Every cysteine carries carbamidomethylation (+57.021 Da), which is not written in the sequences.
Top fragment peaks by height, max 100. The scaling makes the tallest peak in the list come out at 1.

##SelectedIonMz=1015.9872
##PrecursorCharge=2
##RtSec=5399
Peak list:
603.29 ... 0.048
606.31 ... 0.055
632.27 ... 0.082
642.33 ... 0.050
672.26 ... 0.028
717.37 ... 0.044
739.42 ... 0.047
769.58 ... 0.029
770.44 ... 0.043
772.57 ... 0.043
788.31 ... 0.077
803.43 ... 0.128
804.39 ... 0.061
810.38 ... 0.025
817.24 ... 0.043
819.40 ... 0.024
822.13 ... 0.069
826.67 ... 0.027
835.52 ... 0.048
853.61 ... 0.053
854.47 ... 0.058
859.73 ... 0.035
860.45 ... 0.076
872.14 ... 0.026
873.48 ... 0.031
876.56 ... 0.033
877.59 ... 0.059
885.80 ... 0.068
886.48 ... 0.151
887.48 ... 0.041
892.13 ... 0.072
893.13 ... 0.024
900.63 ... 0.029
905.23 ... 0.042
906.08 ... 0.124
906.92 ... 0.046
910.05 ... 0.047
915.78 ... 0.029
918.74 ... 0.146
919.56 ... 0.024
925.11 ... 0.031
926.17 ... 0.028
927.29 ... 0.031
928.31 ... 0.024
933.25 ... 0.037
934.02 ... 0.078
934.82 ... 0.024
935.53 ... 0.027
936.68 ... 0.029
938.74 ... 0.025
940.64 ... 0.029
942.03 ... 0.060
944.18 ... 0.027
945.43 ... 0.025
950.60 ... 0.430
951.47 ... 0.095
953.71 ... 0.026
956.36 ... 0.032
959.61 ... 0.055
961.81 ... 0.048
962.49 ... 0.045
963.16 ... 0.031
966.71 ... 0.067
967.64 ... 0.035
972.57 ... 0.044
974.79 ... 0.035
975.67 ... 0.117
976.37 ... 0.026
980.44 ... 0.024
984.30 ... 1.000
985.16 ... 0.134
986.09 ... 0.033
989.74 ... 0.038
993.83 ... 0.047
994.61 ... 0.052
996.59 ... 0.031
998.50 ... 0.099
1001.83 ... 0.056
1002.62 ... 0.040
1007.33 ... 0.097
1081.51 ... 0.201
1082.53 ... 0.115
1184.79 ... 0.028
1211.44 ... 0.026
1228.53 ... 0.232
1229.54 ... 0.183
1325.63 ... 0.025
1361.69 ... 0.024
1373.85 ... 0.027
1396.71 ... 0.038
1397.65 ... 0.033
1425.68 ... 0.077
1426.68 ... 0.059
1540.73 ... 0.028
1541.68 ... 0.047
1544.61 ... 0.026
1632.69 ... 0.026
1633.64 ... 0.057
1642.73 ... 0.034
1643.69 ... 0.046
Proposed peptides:
#1 TFNKDGFRDFPAM[+15.9949]VQEL 0.99
PTMs: oxidation on M13
Molecular formula: C91H135N23O28S
Precursor error: +1.5 ppm
Matched intensity: 28%
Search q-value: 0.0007
Organism: Homo sapiens
Fragment matches: b5 606.31 | y7 803.43 | y7 isotope 804.39 | b7 810.38 | y8 950.60 | y8 isotope 951.47 | p-18^2+ 1007.33 | b9 1081.51 | b9 isotope 1082.53 | b10 1228.53 | b10 isotope 1229.54 | b11 1325.63 | b12 1396.71 | b12 isotope 1397.65 | y12 1425.68 | y12 isotope 1426.68 | y13 1540.73 | b14 1642.73

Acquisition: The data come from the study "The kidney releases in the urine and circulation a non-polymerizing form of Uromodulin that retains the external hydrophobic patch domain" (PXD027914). Organism of origin: Homo sapiens. Sample conditions: method: Orbitrap Fusion Lumos, chymotrypsin digest, CID. enzyme=chymotrypsin. Note that fragmentation was by CID. Fragment masses are of low resolution, good to about 0.5 m/z.